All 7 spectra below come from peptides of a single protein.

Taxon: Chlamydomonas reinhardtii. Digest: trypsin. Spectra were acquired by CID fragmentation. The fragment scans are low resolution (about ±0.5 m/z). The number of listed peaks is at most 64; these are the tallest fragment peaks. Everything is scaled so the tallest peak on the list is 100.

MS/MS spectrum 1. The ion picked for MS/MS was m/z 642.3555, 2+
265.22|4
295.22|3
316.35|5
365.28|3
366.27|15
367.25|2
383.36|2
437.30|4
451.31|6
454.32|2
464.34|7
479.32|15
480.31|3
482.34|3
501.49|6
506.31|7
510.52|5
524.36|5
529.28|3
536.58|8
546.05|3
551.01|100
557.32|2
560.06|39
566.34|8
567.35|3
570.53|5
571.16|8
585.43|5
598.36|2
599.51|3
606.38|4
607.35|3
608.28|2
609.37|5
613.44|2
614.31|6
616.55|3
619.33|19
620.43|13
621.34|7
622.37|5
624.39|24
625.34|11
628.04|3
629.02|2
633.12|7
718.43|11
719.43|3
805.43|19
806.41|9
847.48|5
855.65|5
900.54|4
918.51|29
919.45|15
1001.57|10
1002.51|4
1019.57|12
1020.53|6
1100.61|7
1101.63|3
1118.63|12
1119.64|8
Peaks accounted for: 265.22 (y_2) | 295.22 (b_2) | 366.27 (y_3 or b_3) | 437.30 (y_4) | 451.31 (a_4) | 479.32 (b_4) | 480.31 (b_4 isotope) | 566.34 (b_5) | 567.35 (b_5 isotope) | 609.37 (a_6) | 619.33 (b_6-H2O) | 718.43 (y_7) | 719.43 (y_7 isotope) | 805.43 (y_8) | 806.41 (y_8 isotope) | 847.48 (b_8) | 918.51 (y_9 or b_9) | 1001.57 (b_10-H2O) | 1002.51 (b_10-H2O isotope) | 1019.57 (b_10) | 1020.53 (b_10 isotope) | 1100.61 (b_11-H2O) | 1101.63 (b_11-H2O isotope) | 1118.63 (b_11) | 1119.64 (b_11 isotope)
Possible identities:
1. FFAISAPLATVF, 99%

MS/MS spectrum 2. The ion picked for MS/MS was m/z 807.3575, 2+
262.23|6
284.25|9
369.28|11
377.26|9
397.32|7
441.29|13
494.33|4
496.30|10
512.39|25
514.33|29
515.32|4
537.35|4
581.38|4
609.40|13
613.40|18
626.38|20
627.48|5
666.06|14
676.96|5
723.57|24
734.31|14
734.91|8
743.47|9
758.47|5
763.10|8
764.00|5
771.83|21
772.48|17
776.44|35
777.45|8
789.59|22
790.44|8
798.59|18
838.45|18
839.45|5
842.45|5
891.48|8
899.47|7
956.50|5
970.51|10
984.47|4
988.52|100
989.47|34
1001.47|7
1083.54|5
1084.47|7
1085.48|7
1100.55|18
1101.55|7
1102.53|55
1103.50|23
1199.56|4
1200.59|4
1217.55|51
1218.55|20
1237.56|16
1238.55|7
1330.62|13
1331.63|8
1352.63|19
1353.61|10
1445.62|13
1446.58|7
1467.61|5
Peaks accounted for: 262.23 (y_2) | 284.25 (b_3) | 369.28 (a_4) | 377.26 (y_3) | 397.32 (b_4) | 494.33 (b_5-H2O) | 496.30 (y_4-H2O) | 512.39 (b_5) | 514.33 (y_4) | 515.32 (y_4 isotope) | 609.40 (b_6-NH3 or y_10^2+) | 613.40 (y_5) | 626.38 (b_6) | 627.48 (b_6 isotope) | 666.06 (y_11^2+) | 676.96 (b_12^2+) | 723.57 (y_12^2+) | 758.47 (y_6-H2O) | 763.10 (y_13-H2O^2+) | 771.83 (y_13^2+) | 776.44 (y_6) | 777.45 (y_6 isotope) | 798.59 (precursor-H2O^2+) | 838.45 (b_8) | 839.45 (b_8 isotope) | 891.48 (y_7) | 970.51 (y_8-H2O) | 984.47 (b_9-NH3) | 988.52 (y_8) | 989.47 (y_8 isotope) | 1001.47 (b_9) | 1083.54 (b_10-NH3) | 1084.47 (y_9-H2O) | 1100.55 (b_10) | 1101.55 (b_10 isotope) | 1102.53 (y_9) | 1103.50 (y_9 isotope) | 1199.56 (y_10-H2O) | 1217.55 (y_10) | 1218.55 (y_10 isotope) | 1237.56 (b_11) | 1238.55 (b_11 isotope) | 1330.62 (y_11) | 1331.63 (y_11 isotope) | 1352.63 (b_12) | 1353.61 (b_12 isotope) | 1445.62 (y_12) | 1446.58 (y_12 isotope) | 1467.61 (b_13)
Possible identities:
1. APDIDNPDYVHDDK, 99%

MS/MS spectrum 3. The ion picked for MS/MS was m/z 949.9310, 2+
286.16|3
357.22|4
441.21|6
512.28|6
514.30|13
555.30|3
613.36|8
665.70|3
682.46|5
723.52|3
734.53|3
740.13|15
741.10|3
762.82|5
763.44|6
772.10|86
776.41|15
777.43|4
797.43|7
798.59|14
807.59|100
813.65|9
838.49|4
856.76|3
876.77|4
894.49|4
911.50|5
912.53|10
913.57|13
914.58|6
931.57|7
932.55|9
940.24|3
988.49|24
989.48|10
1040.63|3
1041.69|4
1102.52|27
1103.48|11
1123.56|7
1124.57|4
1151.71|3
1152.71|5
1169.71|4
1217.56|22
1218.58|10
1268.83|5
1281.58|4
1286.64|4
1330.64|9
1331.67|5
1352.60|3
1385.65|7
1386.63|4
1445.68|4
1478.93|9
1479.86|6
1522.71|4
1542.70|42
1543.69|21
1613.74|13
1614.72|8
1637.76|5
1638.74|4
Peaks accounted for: 286.16 (b_2) | 357.22 (b_3) | 514.30 (y_4) | 613.36 (y_5) | 682.46 (b_6) | 723.52 (y_12^2+) | 772.10 (y_13^2+) | 776.41 (y_6) | 777.43 (y_6 isotope) | 797.43 (b_7) | 798.59 (y_14-H2O^2+) | 807.59 (y_14^2+) | 894.49 (b_8-NH3) | 911.50 (b_8) | 988.49 (y_8) | 989.48 (y_8 isotope) | 1102.52 (y_9) | 1103.48 (y_9 isotope) | 1123.56 (b_10) | 1124.57 (b_10 isotope) | 1217.56 (y_10) | 1218.58 (y_10 isotope) | 1286.64 (b_11) | 1330.64 (y_11) | 1331.67 (y_11 isotope) | 1385.65 (b_12) | 1386.63 (b_12 isotope) | 1445.68 (y_12) | 1522.71 (b_13) | 1542.70 (y_13) | 1543.69 (y_13 isotope) | 1613.74 (y_14) | 1614.72 (y_14 isotope) | 1637.76 (b_14) | 1638.74 (b_14 isotope)
Possible identities:
1. WVAPDIDNPDYVHDDK, 99%

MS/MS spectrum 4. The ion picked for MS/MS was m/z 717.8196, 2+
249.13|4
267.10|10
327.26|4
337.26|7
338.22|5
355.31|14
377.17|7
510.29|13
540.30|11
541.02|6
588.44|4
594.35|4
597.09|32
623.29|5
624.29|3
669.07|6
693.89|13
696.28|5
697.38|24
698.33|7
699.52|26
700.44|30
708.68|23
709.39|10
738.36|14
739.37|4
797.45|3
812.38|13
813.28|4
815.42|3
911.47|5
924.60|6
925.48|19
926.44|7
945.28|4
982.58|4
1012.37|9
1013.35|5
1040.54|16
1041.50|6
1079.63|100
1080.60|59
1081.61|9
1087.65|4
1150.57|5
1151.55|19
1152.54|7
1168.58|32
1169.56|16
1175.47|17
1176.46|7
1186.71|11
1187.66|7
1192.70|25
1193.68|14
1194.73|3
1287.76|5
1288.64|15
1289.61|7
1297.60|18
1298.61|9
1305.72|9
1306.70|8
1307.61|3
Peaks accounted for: 249.13 (b_2-H2O) | 267.10 (b_2) | 377.17 (b_3-H2O) | 510.29 (b_4) | 594.35 (y_6) | 623.29 (b_5) | 697.38 (y_7) | 698.33 (y_7 isotope) | 708.68 (precursor-H2O^2+) | 738.36 (b_6) | 739.37 (b_6 isotope) | 812.38 (y_8) | 813.28 (y_8 isotope) | 925.48 (y_9) | 926.44 (y_9 isotope) | 1012.37 (b_10) | 1013.35 (b_10 isotope) | 1040.54 (y_10) | 1041.50 (y_10 isotope) | 1150.57 (y_11-H2O) | 1151.55 (y_11-NH3) | 1152.54 (y_11-NH3 isotope) | 1168.58 (y_11) | 1169.56 (y_11 isotope) | 1175.47 (b_11) | 1176.46 (b_11 isotope) | 1288.64 (b_12) | 1289.61 (b_12 isotope) | 1297.60 (y_12) | 1298.61 (y_12 isotope)
Possible identities:
1. HEQDLDCGGGYIK, 99%

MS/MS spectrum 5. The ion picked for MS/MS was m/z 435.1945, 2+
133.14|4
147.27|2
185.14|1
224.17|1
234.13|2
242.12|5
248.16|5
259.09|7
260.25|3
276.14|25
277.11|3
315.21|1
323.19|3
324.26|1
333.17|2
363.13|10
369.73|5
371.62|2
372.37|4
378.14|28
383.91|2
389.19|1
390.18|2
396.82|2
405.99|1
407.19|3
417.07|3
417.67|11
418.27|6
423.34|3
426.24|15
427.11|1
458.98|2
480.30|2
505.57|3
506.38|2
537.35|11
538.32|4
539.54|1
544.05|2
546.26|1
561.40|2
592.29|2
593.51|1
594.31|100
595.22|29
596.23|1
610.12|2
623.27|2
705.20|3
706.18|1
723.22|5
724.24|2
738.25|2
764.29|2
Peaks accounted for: 147.27 (y_1) | 248.16 (a_2) | 259.09 (b_2-NH3) | 260.25 (y_2) | 276.14 (b_2) | 333.17 (b_3) | 378.14 (y_7^2+) | 423.34 (y_3) | 426.24 (precursor-H2O^2+) | 480.30 (y_4) | 537.35 (y_5) | 538.32 (y_5 isotope) | 594.31 (y_6) | 595.22 (y_6 isotope) | 723.22 (b_7) | 724.24 (b_7 isotope)
Possible identities:
1. DC[Carbamidomethyl]GGGYIK, 99%

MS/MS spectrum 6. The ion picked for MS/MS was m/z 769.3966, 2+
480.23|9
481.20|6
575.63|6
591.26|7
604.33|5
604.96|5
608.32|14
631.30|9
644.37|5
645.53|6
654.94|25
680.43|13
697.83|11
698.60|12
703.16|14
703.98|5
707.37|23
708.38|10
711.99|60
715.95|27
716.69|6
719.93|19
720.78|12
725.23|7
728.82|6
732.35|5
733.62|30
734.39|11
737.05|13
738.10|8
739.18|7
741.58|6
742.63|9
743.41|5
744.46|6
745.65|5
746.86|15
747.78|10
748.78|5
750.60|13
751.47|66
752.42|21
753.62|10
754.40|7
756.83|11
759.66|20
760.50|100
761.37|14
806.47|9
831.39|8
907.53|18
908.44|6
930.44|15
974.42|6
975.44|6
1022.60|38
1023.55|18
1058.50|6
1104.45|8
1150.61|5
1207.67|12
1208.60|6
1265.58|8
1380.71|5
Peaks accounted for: 480.23 (y_4) | 591.26 (y_5-NH3) | 604.33 (y_11^2+) | 608.32 (y_5) | 631.30 (b_6) | 654.94 (y_12^2+) | 707.37 (y_6) | 708.38 (y_6 isotope) | 711.99 (y_13^2+) | 732.35 (b_7) | 760.50 (precursor-H2O^2+) | 806.47 (y_7) | 831.39 (b_8) | 907.53 (y_8) | 908.44 (y_8 isotope) | 930.44 (b_9) | 1022.60 (y_9) | 1023.55 (y_9 isotope) | 1058.50 (b_10) | 1150.61 (y_10) | 1207.67 (y_11) | 1208.60 (y_11 isotope)
Possible identities:
1. DNTGKDTVVQFSVK, 99%

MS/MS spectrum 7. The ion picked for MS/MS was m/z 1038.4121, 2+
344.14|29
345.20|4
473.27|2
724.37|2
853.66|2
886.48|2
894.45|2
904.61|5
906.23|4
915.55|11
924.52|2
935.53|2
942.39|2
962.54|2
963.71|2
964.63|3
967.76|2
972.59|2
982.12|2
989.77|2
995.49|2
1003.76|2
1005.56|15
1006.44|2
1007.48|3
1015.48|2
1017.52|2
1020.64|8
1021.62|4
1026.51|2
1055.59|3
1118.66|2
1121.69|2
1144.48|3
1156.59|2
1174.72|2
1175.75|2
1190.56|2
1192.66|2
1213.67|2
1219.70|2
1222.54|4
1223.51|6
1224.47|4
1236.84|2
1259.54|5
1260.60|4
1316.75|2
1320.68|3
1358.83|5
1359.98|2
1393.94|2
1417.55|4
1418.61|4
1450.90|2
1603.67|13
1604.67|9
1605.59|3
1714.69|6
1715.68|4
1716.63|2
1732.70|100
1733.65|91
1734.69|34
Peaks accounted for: 344.14 (y_3) | 473.27 (y_4) | 886.48 (b_7) | 915.55 (b_15^2+) | 1015.48 (b_8) | 1144.48 (b_9) | 1259.54 (b_10) | 1260.60 (b_10 isotope) | 1417.55 (b_12) | 1418.61 (b_12 isotope) | 1603.67 (b_13) | 1604.67 (b_13 isotope) | 1714.69 (b_14-H2O) | 1732.70 (b_14) | 1733.65 (b_14 isotope)
Possible identities:
1. KPEDWDDEEDGTWEPPM, 99%

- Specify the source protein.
  Calreticulin (Q9STD3).

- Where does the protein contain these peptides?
  FFAISAPLATVF (74-85), DNTGKDTVVQFSVK (86-99), HEQDLDCGGGYIK (100-112), DCGGGYIK (105-112), KPEDWDDEEDGTWEPPM (253-269), WVAPDIDNPDYVHDDK (293-308), APDIDNPDYVHDDK (295-308).

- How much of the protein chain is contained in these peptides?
  A total of 72 of 420 residues (17%).